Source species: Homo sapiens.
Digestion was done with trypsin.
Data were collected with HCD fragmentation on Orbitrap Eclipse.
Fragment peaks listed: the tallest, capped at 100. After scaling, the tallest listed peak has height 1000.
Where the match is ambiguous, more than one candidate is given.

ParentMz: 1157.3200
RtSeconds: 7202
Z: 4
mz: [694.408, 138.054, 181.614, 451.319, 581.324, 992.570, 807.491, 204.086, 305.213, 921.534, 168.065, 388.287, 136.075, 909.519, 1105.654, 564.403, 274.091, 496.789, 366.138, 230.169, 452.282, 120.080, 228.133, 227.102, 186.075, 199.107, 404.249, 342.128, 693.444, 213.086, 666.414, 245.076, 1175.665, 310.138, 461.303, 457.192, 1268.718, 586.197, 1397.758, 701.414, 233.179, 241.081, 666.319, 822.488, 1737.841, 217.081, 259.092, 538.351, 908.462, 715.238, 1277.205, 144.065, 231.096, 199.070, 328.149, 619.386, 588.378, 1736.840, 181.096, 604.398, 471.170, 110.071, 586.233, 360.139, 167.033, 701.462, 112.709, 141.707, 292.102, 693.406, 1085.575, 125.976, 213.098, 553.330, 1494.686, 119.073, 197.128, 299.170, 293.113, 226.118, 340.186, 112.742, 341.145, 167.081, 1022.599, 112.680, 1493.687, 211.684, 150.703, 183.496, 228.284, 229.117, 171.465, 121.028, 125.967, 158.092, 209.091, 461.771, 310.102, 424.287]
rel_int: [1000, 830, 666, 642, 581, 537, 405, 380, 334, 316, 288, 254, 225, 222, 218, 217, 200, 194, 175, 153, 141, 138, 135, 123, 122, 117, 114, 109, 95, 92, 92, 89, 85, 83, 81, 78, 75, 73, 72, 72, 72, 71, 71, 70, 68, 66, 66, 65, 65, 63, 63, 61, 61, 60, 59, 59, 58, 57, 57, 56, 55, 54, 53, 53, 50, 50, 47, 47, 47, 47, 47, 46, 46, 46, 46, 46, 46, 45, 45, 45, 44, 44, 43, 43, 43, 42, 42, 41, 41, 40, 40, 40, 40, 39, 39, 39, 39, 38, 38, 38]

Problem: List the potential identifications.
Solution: (tmtpro)-FEIINAIYEPTEEEC(cam)EWK(tmtpro)PDEEDEISEELK(tmtpro), probability 0.99

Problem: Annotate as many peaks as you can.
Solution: 451.319 y1; 564.403 y2; 693.444 y3; 822.488 y4; 909.519 y5; 1022.599 y6; 1736.840 y12; 452.282 b1; 581.324 b2; 694.408 b3; 807.491 b4; 921.534 b5; 992.570 b6; 1105.654 b7; 1268.718 b8; 1397.758 b9; 424.287 a1; 553.330 a2; 666.414 a3; 181.096 internal PT-H2O; 199.070 internal SE-H2O; 199.107 internal PT; 209.091 internal EP-H2O; 213.086 internal PD; 217.081 internal SE; 227.102 internal EP; 228.133 internal IN; 231.096 internal TE; 241.081 internal EE-H2O; 245.076 internal DE; 259.092 internal EE; 293.113 internal YE; 299.170 internal INA; 310.138 internal EPT-H2O; 328.149 internal EPT; 342.128 internal PDE; 360.139 internal TEE; 457.192 internal EPTE; 471.170 internal PDEE; 586.197 internal PDEED; 586.233 internal PTEEE; 619.386 internal WK(tmtpro); 715.238 internal PDEEDE; 908.462 internal C(cam)EWK(tmtpro); 120.080 Imm-F; 136.075 Imm-Y; 305.213 cleaved tag; 1737.841 y12 iso1

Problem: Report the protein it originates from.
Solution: Nucleosome assembly protein 1-like 1 (NAP1L1, P55209), residues 118 to 147.

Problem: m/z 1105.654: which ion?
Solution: The peak at m/z 1105.654 is b7: the first 7 residues (FEIINAI), charge 1+.

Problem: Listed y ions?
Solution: y1, y2, y3, y4, y5, y6 and y12.

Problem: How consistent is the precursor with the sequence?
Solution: The error is -4.5 ppm, given a calculated m/z of 1157.3252.